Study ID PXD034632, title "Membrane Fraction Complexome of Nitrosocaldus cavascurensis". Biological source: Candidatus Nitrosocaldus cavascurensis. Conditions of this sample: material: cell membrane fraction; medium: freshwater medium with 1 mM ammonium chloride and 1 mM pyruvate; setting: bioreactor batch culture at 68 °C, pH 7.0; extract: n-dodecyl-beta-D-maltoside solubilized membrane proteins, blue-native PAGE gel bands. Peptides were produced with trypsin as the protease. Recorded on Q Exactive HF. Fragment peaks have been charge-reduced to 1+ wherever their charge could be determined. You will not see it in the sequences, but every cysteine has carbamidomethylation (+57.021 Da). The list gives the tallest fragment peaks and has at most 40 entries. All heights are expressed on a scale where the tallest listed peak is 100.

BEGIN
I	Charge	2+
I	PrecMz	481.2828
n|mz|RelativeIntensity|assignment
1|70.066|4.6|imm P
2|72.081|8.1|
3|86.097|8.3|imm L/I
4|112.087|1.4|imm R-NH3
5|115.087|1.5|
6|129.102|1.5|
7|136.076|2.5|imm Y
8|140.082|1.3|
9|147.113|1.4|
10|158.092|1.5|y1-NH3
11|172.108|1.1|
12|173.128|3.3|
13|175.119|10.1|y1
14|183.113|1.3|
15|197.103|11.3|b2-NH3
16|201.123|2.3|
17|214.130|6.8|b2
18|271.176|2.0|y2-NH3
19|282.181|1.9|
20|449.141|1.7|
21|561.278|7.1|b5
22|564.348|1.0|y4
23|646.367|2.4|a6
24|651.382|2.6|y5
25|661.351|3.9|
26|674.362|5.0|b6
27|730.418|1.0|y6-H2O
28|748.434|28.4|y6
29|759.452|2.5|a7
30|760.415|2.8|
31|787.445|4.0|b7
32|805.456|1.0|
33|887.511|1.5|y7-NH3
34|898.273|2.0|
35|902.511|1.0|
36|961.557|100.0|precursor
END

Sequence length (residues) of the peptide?
8 residues in total.

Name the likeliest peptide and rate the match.
GRPSYILR
ID confidence: 0.99
Alternatives: none

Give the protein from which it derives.
Nickel pincer cofactor biosynthesis protein LarC (NCAV_1612, A0A2K5AT11), residues 307 to 314.